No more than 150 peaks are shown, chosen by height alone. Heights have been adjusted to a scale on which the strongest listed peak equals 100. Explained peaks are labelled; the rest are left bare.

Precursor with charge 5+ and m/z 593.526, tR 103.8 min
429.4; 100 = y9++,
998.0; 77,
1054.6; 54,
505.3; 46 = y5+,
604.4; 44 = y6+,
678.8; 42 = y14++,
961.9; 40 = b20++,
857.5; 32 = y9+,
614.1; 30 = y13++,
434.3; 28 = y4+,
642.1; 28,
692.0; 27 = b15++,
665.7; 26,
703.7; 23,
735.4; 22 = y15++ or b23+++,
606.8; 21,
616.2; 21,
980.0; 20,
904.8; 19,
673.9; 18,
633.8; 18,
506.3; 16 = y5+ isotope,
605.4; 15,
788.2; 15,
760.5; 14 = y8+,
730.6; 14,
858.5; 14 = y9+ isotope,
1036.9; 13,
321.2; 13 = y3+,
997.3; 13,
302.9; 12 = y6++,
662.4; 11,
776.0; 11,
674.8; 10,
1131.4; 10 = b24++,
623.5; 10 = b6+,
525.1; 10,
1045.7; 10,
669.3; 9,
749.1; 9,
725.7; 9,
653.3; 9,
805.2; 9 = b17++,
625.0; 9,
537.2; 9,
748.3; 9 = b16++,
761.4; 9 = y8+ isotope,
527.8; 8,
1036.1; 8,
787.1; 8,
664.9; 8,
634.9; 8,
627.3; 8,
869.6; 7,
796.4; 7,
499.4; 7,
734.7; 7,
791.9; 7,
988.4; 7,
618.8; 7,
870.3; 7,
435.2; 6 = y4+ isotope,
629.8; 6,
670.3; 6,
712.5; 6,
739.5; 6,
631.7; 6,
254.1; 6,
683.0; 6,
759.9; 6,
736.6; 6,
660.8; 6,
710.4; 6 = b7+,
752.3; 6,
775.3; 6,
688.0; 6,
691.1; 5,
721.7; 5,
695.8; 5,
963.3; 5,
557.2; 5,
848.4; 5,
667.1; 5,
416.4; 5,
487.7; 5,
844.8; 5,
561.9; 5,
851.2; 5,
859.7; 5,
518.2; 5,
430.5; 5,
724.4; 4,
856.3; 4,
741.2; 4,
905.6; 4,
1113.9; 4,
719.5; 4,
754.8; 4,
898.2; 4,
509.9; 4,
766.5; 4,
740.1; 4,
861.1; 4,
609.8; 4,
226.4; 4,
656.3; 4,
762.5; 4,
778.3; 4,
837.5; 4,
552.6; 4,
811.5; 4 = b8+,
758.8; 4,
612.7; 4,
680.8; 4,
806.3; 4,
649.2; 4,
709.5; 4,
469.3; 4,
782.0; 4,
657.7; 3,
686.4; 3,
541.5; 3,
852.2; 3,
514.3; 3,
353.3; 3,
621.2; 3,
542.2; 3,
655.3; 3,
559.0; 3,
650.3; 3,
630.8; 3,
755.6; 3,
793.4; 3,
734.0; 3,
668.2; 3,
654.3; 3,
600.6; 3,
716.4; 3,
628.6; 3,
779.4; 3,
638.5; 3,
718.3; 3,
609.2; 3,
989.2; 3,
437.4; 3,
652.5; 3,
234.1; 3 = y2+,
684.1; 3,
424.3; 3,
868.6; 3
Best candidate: DALSHVSTGGGASLELLEGKALPGVVALSSK [very strong]
Modified residues: none | Formula: C129H219N35O44 | Backbone bonds with an ion: 16 of 30 | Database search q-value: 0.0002

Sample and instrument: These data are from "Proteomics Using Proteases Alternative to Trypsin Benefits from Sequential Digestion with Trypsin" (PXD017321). The biological material was derived from Schizosaccharomyces pombe OY26. The sample: strain: oy26; material: whole cell lysate; extract: in-gel digest with AspN. Proteins were proteolysed with Asp-N. Acquisition: CID on LTQ Orbitrap Elite. Low-resolution MS/MS; allow 0.5 m/z on fragment masses.